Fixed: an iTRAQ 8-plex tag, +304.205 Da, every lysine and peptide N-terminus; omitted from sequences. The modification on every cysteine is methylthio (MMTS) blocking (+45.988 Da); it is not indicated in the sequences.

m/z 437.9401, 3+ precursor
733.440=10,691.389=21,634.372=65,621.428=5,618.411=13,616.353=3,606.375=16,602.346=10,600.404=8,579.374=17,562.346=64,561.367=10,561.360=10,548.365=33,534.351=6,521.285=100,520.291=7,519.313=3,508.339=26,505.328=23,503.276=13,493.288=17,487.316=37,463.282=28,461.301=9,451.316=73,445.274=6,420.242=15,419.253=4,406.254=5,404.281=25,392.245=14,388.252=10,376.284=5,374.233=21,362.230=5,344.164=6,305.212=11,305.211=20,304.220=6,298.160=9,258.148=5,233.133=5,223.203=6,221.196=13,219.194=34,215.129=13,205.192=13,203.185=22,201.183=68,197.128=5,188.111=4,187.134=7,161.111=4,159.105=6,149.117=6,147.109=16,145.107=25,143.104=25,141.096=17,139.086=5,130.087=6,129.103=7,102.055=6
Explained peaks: 451.316 = y1 +K, 508.339 = y2 +G, 621.428 = y3 +L, 406.254 = b1 +T, 463.282 = b2 +G, 562.346 = b3 +V, 691.389 = b4 +E, 733.440 = y4-NH3, 445.274 = b2-H2O, 534.351 = a3, 102.055 = imm. E, 305.211 = whole tag
Top hit: TGVELGK (0.70); else DTLGIGK (0.05); else DTLGLGK (0.05); else none of these (0.20)
Measured neutral mass: 1310.798 Da

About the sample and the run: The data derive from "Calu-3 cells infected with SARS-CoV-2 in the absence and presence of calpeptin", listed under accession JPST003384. Derived from Homo sapiens. Enzyme: trypsin. Analysis was carried out on TripleTOF 5600.